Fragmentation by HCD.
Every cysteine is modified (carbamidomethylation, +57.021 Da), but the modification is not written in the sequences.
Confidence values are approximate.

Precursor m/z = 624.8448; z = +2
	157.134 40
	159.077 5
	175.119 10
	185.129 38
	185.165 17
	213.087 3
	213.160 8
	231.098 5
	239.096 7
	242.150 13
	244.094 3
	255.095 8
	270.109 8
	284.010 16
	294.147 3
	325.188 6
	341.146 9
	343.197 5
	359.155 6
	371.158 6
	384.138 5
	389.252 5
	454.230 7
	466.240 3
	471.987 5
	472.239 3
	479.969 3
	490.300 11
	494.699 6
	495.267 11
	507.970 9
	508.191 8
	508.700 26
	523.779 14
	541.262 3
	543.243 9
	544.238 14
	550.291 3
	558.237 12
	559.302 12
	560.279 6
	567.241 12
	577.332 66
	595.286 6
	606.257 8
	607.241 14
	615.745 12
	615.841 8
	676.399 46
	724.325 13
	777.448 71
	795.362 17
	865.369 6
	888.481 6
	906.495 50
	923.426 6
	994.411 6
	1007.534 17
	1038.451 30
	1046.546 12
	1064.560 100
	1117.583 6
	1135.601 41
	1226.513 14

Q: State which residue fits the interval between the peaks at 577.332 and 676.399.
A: The separation is 99.067, consistent with valine (V) at residue mass 99.068.

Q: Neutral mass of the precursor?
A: Multiplying (m/z − 1.00728) by 2 gives a neutral mass of 1247.675 Da.

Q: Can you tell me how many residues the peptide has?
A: The peptide is 12 residues long.

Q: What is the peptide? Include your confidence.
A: IAGTETVSTTLR
Estimated probability: 0.99

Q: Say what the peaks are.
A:
a2 157.134
GT internal 159.077
y1 175.119
b2 185.129
TE-H2O internal 213.087
TE internal 231.098
b3 242.150
b4-H2O 325.188
b4 343.197
AGTE internal 359.155
y3 389.252
b5-H2O 454.230
b5 472.239
y4 490.300
y9-H2O(2+) 495.267
y10-H2O(2+) 523.779
y11-H2O(2+) 559.302
y5 577.332
parent-H2O(2+) 615.841
y6 676.399
y7 777.448
y8-H2O 888.481
y8 906.495
y9 1007.534
y10-H2O 1046.546
y10 1064.560
y11-H2O 1117.583
y11 1135.601

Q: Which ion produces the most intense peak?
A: m/z 1064.560, ion y10, the last 10 residues (GTETVSTTLR), charge 1+.